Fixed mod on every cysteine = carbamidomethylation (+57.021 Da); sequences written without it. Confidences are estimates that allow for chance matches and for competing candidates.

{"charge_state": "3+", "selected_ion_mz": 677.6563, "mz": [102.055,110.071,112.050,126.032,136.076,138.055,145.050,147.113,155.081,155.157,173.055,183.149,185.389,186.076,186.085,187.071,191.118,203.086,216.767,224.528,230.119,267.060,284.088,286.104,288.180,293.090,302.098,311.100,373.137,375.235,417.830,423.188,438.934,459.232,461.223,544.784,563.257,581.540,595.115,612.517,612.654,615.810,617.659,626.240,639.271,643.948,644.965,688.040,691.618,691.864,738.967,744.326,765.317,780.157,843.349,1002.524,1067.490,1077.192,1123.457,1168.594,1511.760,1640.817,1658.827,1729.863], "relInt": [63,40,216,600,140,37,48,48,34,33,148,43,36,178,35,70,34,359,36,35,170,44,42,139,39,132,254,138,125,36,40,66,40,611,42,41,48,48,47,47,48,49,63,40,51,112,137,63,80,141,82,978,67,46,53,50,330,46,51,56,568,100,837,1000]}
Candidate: DGEAFETITETFKDKDGK (fairly confident)
PTMs: none; Calculated monoisotopic mass: 2029.9480 Da; Mass error: -0.5 ppm; Explained intensity: 36%; Bond coverage: 7 of 17; Source protein: Uncharacterized protein (A0A913WV93); Residues: 566-583; Taxon: Exaiptasia diaphana; Order taken from the database: D1-G2, T7-I8, T9-G17
Peak assignments:
147.113 y1
1168.594 y10
691.864 y12²⁺
1511.760 y13
1658.827 y14
1729.863 y15
173.055 b2
302.098 b3
373.137 b4
1640.817 y14-H2O
284.088 b3-H2O
102.055 immonium E

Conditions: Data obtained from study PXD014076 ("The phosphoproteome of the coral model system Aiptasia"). Sample from Exaiptasia diaphana. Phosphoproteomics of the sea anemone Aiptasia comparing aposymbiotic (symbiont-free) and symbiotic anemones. Sample conditions: material: whole anemones; extract: TiO2 phosphopeptide enrichment after high pH fractionation. For digestion, trypsin was used. The peak lists were processed by MaxQuant, which moves fragments of known charge to their 1+ m/z.